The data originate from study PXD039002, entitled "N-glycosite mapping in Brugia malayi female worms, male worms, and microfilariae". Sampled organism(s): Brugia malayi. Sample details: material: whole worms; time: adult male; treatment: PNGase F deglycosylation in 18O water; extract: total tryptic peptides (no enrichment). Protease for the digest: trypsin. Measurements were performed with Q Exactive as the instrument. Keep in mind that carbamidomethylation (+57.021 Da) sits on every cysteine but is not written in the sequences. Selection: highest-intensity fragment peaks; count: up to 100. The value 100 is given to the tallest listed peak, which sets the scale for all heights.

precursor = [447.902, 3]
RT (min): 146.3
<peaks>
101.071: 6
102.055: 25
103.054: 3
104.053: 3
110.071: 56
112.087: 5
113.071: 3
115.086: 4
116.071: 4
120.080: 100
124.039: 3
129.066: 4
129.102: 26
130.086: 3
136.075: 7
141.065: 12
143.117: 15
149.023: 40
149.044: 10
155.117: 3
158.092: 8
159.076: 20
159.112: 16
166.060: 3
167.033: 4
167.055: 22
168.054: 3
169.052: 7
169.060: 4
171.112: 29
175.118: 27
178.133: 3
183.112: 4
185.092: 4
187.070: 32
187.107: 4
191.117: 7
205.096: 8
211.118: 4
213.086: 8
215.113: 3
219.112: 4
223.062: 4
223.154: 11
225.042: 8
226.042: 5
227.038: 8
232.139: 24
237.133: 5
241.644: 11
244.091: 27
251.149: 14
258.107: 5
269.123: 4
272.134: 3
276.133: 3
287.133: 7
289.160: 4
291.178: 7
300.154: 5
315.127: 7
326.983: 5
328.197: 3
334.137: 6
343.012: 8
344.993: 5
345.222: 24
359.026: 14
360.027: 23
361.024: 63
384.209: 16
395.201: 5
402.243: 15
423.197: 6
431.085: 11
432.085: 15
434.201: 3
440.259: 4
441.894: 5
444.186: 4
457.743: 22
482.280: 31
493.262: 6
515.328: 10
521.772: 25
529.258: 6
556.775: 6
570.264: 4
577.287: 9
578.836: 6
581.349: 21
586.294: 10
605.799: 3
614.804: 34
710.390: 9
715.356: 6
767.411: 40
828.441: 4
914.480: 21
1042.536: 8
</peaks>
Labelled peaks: y1 at 175.118, y2 at 232.139, y3 at 345.222, y4 at 482.280, y4(2+) at 241.644, y5 at 581.349, y5(2+) at 291.178, y6 at 710.390, y7 at 767.411, y7(2+) at 384.209, y8 at 914.480, y8(2+) at 457.743, y9(2+) at 493.262, y10 at 1042.536, y10(2+) at 521.772, y11(2+) at 586.294, y12(2+) at 614.804, b2 at 171.112, b3 at 300.154, y1-17 at 158.092, y2-17 at 215.113, y3-17 at 328.197, y11-18(2+) at 577.287, y12-18(2+) at 605.799, a2 at 143.117, parent-18(3+) at 441.894, internal GA-28 at 101.071, internal GA at 129.066, internal GE-28 at 159.076, internal GE-18 at 169.060, internal GE at 187.070, internal AF-28 at 191.117, internal FG at 205.096, internal AF at 219.112, internal HL-28 at 223.154, internal VH at 237.133, internal GEG at 244.091, internal HL at 251.149, internal EGA at 258.107, internal GAF at 276.133, internal GEGA at 315.127, internal FGE at 334.137, internal GEVH at 423.197, immonium E at 102.055, immonium H at 110.071, immonium R-17 at 112.087, immonium F at 120.080
Putative peptide: LGEGAFGEVHLGR
Posterior probability: 99%
Molecular formula: C59H92N18O18 | Share of listed intensity explained: 63% | Cleavages seen: 12 of 12 | From protein: Tyrosine-protein kinase (Bm5610, A0A1P6C537) | Location: 128-140 | Species: Brugia malayi | Order taken from the database: none